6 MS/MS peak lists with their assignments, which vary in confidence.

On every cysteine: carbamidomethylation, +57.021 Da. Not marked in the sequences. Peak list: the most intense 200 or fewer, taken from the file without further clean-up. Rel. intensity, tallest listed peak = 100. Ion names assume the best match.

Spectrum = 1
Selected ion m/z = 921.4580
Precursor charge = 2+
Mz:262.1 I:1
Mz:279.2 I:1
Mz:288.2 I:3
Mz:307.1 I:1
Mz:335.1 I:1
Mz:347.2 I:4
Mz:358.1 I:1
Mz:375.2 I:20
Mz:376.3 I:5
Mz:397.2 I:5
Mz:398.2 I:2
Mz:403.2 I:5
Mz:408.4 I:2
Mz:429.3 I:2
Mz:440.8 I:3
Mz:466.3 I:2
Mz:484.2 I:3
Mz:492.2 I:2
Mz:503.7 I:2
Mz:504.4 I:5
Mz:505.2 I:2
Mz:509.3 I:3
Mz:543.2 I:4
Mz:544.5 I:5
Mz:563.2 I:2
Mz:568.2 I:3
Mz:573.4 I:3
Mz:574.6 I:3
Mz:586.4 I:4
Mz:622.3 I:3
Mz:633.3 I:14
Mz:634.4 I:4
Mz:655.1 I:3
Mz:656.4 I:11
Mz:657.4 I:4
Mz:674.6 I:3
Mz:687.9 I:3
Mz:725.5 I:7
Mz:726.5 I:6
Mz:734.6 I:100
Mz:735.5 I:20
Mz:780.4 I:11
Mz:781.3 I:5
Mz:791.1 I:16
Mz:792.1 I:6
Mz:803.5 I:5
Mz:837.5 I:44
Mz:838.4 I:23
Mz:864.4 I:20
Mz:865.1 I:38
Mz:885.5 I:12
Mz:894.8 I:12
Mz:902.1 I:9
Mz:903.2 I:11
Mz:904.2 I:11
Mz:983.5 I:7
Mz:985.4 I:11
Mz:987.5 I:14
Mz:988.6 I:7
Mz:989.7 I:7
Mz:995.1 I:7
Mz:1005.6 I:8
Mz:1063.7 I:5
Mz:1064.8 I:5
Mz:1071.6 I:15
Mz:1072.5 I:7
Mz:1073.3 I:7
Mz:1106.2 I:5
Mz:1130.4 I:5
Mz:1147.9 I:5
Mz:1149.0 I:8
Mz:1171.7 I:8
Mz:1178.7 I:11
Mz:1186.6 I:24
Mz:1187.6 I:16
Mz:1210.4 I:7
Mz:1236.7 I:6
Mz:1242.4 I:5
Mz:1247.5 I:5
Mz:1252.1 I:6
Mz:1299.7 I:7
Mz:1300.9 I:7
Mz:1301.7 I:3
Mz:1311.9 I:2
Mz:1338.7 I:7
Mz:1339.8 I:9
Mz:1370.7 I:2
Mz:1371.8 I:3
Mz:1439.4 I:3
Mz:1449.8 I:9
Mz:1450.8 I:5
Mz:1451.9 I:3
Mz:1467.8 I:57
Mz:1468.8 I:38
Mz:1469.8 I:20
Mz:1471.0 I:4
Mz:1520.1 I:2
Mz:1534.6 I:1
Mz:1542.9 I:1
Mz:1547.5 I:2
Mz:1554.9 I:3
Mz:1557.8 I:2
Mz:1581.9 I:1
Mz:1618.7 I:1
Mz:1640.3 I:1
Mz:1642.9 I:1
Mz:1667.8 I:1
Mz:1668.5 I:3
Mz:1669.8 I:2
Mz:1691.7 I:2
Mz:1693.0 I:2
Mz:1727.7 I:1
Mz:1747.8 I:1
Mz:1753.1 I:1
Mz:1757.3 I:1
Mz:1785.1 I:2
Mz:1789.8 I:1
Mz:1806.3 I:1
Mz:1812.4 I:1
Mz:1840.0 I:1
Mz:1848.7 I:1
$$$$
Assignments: b2 at 262.1; y2 at 288.2; a3 at 347.2; b3 at 375.2; b3 M+1 at 376.3; y3 at 403.2; y4 at 504.4; b5 at 543.2; y5 at 633.3; y5 M+1 at 634.4; b6 at 656.4; b6 M+1 at 657.4; y13++ at 734.6; y6 at 780.4; y6 M+1 at 781.3; y14++ at 791.1; y7 at 837.5; y7 M+1 at 838.4; y15++ at 864.4; b9-H2O at 987.5; b9-H2O M+1 at 988.6; b9 at 1005.6; y9 at 1071.6; y9 M+1 at 1072.5; y10 at 1186.6; y10 M+1 at 1187.6; y11 at 1299.7; y11 M+1 at 1300.9; b12 at 1338.7; y13-H2O at 1449.8; y13 at 1467.8; y13 M+1 at 1468.8; b14 at 1554.9; b15 at 1667.8
Assignment: (+43.01)-AFIPAIDSFGFETDLR
Chance of being right: 90%

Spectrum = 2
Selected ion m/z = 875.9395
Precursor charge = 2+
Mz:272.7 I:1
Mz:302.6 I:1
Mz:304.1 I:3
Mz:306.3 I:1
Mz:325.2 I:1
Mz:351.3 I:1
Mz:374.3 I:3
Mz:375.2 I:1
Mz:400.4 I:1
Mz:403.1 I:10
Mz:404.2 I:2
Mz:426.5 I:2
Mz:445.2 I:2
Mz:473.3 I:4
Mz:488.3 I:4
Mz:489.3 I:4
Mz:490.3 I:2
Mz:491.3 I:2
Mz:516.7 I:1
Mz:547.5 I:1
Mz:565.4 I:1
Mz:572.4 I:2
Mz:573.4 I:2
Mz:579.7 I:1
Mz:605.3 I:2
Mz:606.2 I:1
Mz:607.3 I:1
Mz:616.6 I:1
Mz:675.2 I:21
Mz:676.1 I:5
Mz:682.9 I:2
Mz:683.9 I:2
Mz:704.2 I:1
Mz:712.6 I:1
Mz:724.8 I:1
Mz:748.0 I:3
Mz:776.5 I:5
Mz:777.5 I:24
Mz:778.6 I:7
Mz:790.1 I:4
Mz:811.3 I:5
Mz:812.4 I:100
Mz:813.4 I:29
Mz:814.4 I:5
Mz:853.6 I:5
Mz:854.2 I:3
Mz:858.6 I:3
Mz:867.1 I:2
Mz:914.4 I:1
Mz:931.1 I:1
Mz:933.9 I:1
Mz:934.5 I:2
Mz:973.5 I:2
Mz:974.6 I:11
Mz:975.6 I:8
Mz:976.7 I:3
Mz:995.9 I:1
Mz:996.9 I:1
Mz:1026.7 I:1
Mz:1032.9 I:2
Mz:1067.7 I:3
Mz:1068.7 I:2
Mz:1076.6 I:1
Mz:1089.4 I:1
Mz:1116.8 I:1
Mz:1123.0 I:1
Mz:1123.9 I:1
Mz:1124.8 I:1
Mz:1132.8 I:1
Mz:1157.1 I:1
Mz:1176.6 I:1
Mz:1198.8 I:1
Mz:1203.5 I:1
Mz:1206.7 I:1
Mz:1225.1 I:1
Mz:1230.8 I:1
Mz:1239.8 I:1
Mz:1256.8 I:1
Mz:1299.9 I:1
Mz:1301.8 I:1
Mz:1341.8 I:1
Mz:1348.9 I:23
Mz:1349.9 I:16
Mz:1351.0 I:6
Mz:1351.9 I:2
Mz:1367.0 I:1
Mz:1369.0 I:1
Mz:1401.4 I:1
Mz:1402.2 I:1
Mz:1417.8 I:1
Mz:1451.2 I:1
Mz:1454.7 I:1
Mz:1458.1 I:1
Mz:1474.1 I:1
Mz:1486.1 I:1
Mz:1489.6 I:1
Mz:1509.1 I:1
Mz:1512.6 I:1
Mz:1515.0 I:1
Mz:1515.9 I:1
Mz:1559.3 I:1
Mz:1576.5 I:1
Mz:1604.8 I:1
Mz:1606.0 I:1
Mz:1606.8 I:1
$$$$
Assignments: b2 at 304.1; b3 at 403.1; b3 M+1 at 404.2; y9++ at 488.3; y12++ at 675.2; b6 at 776.5; y7 at 777.5; y7 M+1 at 778.6; y14++ at 790.1; y8-H2O at 858.6; parent-H2O++ at 867.1; b8 at 974.6; y9 at 975.6; y9 M+1 at 976.7; y12 at 1348.9; y12 M+1 at 1349.9
Assignment: (+43.01)-EMVPEFVVPDLTGFK
Chance of being right: 85%

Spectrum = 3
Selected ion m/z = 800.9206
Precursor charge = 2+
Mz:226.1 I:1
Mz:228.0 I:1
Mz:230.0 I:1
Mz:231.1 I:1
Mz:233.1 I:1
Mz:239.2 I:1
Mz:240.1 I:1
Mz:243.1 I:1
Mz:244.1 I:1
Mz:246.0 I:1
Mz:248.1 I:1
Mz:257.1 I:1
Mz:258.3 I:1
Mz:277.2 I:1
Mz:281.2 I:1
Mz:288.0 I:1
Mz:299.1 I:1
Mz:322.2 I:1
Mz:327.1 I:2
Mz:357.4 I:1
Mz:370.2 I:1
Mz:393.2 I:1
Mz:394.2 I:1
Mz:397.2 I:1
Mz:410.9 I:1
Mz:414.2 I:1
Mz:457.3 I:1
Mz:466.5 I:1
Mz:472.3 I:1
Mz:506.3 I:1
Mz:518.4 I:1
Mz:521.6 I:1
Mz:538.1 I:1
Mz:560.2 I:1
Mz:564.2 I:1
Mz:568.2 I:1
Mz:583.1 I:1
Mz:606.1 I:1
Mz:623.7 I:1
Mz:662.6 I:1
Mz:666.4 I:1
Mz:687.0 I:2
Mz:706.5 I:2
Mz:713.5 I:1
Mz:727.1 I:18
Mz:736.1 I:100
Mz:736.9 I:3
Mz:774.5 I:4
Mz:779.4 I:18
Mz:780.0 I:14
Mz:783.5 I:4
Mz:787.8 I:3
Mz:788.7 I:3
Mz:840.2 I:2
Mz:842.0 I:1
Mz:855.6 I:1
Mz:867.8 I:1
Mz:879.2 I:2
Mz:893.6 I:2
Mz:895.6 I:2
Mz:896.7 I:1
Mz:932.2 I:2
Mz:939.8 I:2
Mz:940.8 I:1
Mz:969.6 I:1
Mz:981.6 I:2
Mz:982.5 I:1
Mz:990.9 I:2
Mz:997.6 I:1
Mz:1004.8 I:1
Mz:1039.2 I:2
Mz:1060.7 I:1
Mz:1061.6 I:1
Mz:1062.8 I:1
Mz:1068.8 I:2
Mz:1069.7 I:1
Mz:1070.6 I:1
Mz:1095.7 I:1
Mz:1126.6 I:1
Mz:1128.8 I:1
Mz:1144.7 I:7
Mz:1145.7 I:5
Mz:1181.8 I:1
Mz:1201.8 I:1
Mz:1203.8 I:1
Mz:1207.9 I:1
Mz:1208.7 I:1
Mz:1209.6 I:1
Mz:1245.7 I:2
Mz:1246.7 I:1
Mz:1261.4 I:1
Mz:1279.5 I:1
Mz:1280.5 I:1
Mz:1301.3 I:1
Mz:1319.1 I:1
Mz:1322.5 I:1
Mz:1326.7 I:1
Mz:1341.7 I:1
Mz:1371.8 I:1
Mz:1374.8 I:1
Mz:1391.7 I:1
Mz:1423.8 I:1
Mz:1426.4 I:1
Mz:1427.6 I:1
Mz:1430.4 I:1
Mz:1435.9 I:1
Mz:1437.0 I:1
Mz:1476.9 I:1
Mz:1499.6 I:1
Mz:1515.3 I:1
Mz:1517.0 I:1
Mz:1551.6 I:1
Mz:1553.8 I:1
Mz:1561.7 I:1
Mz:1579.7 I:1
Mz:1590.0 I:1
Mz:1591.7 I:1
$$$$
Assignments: y13-H2O++ at 727.1; y13++ at 736.1; b7-NH3 at 779.4; y7-NH3 at 788.7; b8 at 895.6; b8 M+1 at 896.7; y10 at 1144.7; y10 M+1 at 1145.7
Assignment: (+43.01)-SPQTPELVEALAFR
Chance of being right: 40%

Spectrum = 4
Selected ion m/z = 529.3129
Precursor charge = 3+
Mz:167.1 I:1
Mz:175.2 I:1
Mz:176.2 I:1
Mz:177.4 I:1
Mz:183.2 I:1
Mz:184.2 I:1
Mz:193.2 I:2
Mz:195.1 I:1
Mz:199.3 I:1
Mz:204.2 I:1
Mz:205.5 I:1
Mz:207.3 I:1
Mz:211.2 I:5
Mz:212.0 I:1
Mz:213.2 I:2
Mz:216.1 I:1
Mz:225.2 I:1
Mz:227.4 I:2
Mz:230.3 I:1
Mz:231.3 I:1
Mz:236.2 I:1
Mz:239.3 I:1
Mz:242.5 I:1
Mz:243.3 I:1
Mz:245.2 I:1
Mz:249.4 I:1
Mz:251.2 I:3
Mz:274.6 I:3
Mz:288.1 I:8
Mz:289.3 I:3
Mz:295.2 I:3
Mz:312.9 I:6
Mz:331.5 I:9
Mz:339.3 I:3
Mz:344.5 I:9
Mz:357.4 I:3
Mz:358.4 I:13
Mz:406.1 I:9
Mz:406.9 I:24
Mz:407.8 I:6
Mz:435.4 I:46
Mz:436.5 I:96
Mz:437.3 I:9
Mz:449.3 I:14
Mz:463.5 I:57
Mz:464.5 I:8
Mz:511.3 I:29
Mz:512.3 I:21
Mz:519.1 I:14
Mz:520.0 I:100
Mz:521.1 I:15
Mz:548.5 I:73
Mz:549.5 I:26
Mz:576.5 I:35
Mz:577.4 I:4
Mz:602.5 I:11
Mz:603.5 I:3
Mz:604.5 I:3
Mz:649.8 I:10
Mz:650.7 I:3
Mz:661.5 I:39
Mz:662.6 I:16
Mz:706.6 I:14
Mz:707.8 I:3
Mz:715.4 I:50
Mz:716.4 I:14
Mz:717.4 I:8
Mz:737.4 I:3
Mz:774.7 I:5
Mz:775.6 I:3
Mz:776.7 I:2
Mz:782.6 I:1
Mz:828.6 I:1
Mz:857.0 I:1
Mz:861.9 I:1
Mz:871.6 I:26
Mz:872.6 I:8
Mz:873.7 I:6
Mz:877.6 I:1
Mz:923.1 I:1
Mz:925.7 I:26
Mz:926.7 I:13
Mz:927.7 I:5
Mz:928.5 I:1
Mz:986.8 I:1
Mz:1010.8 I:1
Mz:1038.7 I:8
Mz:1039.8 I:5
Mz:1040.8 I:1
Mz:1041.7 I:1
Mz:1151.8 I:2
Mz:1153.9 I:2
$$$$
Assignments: y2 at 288.1; b2-H2O at 295.2; y5++ at 331.5; b5++ at 358.4; b6++ at 406.9; y3 at 435.4; y7++ at 436.5; b7++ at 463.5; b8++ at 520.0; y4 at 548.5; y4 M+1 at 549.5; b9++ at 576.5; b4 at 602.5; b4 M+1 at 603.5; b10++ at 649.8; y5 at 661.5; y5 M+1 at 662.6; b11++ or y11-H2O++ at 706.6; b5 or y11++ at 715.4; y6 at 774.7; y7 at 871.6; y7 M+1 at 872.6; b7 at 925.7; b7 M+1 at 926.7; b8 at 1038.7; b8 M+1 at 1039.8
Assignment: (+43.01)-LRECLPLIIFLR
Chance of being right: 75%

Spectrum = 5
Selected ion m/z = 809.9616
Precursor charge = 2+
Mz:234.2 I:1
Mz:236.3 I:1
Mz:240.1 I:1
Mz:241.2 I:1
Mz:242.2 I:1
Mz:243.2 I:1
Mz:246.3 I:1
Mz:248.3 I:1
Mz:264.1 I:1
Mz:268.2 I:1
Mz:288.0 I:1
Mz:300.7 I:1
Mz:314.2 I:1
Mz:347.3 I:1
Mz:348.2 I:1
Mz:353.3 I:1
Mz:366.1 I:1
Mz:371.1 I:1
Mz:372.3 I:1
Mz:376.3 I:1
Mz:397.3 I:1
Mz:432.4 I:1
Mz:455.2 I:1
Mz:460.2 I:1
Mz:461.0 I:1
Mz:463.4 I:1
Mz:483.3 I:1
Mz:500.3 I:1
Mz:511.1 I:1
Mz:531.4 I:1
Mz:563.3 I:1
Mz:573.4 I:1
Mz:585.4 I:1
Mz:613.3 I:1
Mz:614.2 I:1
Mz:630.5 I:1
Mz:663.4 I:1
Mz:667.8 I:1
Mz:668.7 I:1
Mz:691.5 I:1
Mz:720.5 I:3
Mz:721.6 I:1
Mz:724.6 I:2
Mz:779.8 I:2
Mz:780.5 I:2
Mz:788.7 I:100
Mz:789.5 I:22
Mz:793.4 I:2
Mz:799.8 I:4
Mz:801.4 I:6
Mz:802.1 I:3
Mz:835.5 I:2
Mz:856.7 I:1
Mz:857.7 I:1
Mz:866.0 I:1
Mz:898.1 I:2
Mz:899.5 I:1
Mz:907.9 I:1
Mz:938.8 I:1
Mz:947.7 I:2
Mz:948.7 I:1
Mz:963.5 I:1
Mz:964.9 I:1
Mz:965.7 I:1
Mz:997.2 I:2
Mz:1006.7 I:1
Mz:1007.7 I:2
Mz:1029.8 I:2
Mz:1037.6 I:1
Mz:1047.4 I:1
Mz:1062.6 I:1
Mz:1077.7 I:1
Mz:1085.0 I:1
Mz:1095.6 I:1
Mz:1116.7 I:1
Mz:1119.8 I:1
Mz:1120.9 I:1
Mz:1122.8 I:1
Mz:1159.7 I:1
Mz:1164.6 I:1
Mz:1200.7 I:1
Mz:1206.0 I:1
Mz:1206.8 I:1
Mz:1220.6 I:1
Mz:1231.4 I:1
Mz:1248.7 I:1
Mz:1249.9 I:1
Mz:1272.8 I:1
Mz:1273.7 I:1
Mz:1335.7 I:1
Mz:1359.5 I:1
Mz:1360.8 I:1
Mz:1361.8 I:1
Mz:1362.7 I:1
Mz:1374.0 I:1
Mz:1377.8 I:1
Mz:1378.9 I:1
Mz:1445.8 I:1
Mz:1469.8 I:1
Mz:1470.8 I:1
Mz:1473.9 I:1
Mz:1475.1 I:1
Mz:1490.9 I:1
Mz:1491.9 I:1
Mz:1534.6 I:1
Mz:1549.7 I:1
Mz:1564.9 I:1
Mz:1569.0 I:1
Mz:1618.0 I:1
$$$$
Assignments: y6 at 720.5; y6 M+1 at 721.6; y7 at 835.5
Assignment: KIEEIK(+43.01)DFLLTAR
Chance of being right: 25%
Alternatives: K(+43.01)IEEIKDFLLTAR - 15%
The site of the modification is ambiguous.

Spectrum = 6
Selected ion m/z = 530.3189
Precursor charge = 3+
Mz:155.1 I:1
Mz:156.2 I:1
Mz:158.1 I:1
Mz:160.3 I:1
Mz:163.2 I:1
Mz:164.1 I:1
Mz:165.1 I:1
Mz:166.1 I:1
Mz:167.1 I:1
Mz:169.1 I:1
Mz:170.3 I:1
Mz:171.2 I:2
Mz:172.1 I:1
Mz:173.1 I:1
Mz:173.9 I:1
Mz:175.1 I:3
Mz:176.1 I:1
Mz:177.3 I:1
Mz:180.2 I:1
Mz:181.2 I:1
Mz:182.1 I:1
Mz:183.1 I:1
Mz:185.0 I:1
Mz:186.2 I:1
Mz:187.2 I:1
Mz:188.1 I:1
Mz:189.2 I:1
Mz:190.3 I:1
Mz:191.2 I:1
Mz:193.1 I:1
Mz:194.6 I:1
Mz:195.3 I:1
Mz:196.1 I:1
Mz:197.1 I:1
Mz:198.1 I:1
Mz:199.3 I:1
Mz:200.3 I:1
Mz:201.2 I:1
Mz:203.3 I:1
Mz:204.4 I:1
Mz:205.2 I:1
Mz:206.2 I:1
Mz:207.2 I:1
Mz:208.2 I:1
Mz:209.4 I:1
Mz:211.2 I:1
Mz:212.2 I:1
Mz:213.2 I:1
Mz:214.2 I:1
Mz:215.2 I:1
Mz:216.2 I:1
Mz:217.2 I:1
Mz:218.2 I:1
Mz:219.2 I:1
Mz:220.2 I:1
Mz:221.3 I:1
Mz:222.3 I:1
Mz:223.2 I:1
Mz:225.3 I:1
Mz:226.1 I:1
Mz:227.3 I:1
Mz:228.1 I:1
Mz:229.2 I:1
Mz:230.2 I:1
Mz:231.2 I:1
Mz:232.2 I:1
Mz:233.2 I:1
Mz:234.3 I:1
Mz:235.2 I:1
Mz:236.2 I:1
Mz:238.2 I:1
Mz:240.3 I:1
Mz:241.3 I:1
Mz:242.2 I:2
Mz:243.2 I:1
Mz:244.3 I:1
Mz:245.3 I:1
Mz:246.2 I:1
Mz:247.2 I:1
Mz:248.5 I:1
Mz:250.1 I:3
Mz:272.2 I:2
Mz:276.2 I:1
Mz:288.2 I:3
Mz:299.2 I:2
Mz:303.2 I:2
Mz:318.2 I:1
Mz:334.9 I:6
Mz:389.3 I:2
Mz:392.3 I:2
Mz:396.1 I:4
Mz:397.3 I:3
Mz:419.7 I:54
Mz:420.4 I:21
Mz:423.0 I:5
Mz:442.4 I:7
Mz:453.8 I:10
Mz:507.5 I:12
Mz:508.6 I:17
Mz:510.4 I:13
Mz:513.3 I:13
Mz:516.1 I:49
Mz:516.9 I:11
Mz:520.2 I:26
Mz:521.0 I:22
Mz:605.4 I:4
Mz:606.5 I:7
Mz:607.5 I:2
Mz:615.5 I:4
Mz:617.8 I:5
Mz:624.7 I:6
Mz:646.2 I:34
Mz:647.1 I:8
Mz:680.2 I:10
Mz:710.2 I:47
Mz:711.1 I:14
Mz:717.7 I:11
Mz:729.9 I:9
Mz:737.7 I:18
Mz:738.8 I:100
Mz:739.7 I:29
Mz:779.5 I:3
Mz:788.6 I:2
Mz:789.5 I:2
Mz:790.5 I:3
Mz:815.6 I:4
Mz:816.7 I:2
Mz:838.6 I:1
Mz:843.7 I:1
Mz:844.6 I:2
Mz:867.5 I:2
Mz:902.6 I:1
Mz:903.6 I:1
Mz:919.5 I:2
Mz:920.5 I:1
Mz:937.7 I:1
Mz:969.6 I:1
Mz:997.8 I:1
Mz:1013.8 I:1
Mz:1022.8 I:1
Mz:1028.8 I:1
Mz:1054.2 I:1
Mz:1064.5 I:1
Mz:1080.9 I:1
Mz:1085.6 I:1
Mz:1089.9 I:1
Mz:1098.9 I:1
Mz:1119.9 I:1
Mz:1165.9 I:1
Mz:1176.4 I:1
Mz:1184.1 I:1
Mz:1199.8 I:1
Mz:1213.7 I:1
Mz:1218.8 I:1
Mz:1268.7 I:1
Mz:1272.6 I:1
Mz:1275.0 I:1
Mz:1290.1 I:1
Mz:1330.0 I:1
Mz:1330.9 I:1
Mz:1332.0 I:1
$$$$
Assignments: b2 at 171.2; y2-H2O at 242.2; y7++ at 423.0; b9-H2O++ at 507.5; b9++ at 516.1; y10++ at 617.8; y11++ at 646.2; y12++ at 710.2; y13-H2O++ or y13-NH3++ at 729.9; y13++ at 738.8
Assignment: IGQGYLIK(+43.01)DGKLIK
Chance of being right: 30%
Alternatives: IGQGYLIKDGK(+43.01)LIK - 5%
The site of the modification is ambiguous.

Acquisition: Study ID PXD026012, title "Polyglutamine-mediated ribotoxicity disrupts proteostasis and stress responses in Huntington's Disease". Organisms in this study: Homo sapiens and Mus musculus. Proteolysis: trypsin. Fragments were measured at unit resolution, so match them within 0.5 m/z.